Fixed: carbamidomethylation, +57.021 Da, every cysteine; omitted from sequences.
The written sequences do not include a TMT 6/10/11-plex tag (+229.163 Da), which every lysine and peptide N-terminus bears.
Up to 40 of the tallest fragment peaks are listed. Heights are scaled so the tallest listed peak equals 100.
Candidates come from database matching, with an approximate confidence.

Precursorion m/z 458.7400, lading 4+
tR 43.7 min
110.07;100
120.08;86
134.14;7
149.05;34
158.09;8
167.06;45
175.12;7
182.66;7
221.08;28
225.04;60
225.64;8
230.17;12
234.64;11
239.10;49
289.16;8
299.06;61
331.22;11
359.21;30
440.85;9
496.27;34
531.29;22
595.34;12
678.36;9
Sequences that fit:
1) EHVFFQHFIEGGR (very strong)
PTMs: only the fixed ones; Elemental formula: C83[13C]4H123N22[15N]O21; Calculated monoisotopic mass: 1830.9368 Da; Cleavages seen: 7 of 12; Protein's organism: Danio rerio; Residues whose order the peaks leave open: F4-H7, I9-E10
Ion assignments:
110.07: imm(H)
120.08: imm(F)
496.27: b2
359.21: b1
531.29: y5
595.34: b3
230.17: whole tag
331.22: a1
678.36: y6
289.16: y3
158.09: y1-NH3
175.12: y1

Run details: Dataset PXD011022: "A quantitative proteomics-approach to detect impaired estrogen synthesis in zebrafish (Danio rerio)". The analysed material came from Danio rerio. Enzymatic digestion was performed using trypsin. The spectra were recorded on Q Exactive.